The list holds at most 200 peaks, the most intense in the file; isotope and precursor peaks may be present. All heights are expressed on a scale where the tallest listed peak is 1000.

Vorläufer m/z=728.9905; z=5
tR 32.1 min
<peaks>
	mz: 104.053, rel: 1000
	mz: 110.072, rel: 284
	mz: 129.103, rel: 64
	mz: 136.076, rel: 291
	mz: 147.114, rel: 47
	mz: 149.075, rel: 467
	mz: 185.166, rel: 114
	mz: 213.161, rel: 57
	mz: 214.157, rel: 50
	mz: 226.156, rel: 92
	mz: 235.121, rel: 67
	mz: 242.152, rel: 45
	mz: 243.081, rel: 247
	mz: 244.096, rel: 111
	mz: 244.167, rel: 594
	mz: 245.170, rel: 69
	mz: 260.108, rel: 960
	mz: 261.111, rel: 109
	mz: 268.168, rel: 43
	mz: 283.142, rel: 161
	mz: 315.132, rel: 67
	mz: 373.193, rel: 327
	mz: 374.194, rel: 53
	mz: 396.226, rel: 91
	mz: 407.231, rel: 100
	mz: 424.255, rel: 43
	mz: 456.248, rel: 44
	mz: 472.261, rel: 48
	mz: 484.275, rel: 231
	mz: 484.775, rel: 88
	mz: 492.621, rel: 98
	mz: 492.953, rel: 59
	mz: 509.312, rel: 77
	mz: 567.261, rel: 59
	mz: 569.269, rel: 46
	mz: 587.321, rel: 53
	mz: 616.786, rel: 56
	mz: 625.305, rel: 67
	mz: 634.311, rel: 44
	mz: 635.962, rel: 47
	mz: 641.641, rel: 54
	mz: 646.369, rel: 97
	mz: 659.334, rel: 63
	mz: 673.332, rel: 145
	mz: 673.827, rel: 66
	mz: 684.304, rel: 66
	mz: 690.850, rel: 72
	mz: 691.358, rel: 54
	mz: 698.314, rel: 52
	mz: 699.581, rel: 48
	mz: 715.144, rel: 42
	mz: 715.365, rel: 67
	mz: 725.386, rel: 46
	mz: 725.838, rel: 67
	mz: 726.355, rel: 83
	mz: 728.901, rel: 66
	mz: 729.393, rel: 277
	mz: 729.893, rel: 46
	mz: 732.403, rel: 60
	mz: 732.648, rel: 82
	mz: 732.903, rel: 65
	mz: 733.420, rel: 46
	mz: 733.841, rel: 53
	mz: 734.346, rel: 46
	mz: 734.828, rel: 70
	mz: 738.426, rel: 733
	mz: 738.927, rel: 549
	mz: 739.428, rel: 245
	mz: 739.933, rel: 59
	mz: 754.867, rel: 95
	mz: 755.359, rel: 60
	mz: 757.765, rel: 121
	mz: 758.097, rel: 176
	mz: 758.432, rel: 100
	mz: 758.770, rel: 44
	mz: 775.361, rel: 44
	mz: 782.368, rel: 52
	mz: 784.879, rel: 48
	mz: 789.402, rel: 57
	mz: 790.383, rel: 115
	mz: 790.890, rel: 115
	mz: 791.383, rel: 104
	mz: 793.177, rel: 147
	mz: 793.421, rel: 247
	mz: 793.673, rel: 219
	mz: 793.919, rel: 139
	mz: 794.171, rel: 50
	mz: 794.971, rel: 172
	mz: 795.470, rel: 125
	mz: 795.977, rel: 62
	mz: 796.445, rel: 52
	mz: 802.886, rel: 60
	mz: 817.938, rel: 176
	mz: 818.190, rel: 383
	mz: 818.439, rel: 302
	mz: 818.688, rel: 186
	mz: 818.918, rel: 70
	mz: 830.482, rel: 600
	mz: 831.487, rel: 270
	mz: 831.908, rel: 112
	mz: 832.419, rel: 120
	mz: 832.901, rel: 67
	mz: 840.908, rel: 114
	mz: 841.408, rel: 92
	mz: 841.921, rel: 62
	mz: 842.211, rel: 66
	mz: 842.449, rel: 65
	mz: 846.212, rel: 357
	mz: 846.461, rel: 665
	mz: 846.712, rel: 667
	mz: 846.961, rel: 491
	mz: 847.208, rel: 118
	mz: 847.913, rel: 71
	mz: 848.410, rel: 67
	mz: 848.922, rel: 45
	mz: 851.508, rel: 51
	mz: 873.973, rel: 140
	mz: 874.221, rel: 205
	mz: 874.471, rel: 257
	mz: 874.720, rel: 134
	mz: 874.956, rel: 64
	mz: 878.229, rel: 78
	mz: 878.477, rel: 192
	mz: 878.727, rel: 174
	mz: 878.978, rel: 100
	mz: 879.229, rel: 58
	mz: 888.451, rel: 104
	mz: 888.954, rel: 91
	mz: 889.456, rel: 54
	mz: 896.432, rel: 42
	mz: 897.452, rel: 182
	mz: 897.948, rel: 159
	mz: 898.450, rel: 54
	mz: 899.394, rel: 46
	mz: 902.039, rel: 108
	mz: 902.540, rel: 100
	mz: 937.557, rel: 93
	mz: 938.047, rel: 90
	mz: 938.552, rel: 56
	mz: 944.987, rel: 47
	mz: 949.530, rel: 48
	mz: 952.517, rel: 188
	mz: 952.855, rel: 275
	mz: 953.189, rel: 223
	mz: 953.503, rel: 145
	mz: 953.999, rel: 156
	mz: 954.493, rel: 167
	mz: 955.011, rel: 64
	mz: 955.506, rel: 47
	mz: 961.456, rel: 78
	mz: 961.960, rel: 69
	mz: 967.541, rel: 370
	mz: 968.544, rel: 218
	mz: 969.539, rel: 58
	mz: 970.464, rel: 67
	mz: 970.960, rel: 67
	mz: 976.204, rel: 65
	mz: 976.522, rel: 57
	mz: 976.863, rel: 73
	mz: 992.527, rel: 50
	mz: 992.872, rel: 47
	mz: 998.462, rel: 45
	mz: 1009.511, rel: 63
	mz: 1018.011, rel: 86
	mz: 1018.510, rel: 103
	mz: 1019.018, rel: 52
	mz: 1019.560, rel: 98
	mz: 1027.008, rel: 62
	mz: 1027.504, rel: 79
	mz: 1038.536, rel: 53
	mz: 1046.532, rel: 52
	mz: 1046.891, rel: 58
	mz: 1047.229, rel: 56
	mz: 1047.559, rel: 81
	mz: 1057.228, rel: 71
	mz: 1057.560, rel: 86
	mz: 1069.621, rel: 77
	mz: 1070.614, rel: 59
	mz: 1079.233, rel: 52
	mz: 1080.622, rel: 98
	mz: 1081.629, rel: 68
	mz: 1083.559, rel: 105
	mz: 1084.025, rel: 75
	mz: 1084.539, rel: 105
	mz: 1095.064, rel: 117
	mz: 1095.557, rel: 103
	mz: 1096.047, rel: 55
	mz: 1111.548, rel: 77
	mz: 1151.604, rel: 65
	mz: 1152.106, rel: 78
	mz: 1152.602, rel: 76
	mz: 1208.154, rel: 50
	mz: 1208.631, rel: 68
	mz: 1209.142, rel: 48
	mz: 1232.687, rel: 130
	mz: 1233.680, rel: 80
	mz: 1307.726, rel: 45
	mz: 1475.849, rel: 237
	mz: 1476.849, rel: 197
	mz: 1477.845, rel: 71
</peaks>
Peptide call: MQLVNEAPSDREPHYATIIPANLIHPLNVYPK, probability 0.99
Mods: none | Elemental formula: C165H258N44O47S | Mass error: +7.9 ppm | Explained intensity: 47% | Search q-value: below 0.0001 | From protein: Cytochrome-c oxidase (DEACI_0711, A0A8S0WEF1) | Location: 478-509 | Observed mass: 3639.916 Da
Peak assignments: 147.114 is y1; 244.167 is y2; 407.231 is y3; 830.482 is y7; 967.541 is y8; 484.275 is y8^2+; 1080.622 is y9; 1475.849 is y13; 738.426 is y13^2+; 492.621 is y13^3+; 794.971 is y14^2+; 851.508 is y15^2+; 902.039 is y16^2+; 937.557 is y17^2+; 757.765 is y20^3+; 952.517 is y25^3+; 976.204 is y26^3+; 1057.228 is y28^3+; 260.108 is b2; 373.193 is b3; 472.261 is b4; 970.464 is b9; 802.886 is b14^2+; 1027.008 is b18^2+; 129.103 is y1-H2O; 226.156 is y2-H2O; 243.081 is b2-NH3; 725.838 is b13-NH3^2+; 961.456 is b17-H2O^2+; 725.386 is parent-H2O^5+; 185.166 is internal-LV-CO; 213.161 is internal-LV; 214.157 is internal-QL-CO; 235.121 is internal-PH; 242.152 is internal-QL; 244.096 is internal-NE; 283.142 is internal-PAN; 315.132 is internal-NEA; 396.226 is internal-IPAN; 424.255 is internal-PLNV; 456.248 is internal-LVNE; 509.312 is internal-PANLI; 587.321 is internal-PLNVY; 646.369 is internal-PANLIH; 104.053 is M immonium; 110.072 is H immonium; 136.076 is Y immonium; 245.170 is y2 isotope; 261.111 is b2 isotope; 374.194 is b3 isotope; 484.775 is y8^2+ isotope; 492.953 is y13^3+ isotope; 738.927 is y13^2+ isotope; 739.428 is y13^2+ 2nd isotope; 739.933 is y13^2+ 3rd isotope; 758.097 is y20^3+ isotope; 758.432 is y20^3+ 2nd isotope; 758.770 is y20^3+ 3rd isotope; 795.470 is y14^2+ isotope; 795.977 is y14^2+ 2nd isotope; 831.487 is y7 isotope; 902.540 is y16^2+ isotope; 952.855 is y25^3+ isotope; 953.189 is y25^3+ 2nd isotope; 961.960 is b17-H2O^2+ isotope; 968.544 is y8 isotope; 969.539 is y8 2nd isotope; 1027.504 is b18^2+ isotope; 1057.560 is y28^3+ isotope; 1081.629 is y9 isotope; 1476.849 is y13 isotope; 1477.845 is y13 2nd isotope

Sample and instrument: Taxon: Acididesulfobacillus acetoxydans. Recorded for this sample: strain: DSM 29876; material: cells; medium: anoxic basal medium with glycerol and yeast extract; time: mid-exponential phase; treatment: nitrate as electron acceptor (20 mM nitrate). Protease used: trypsin. Instrument: Orbitrap Exploris 480, HCD.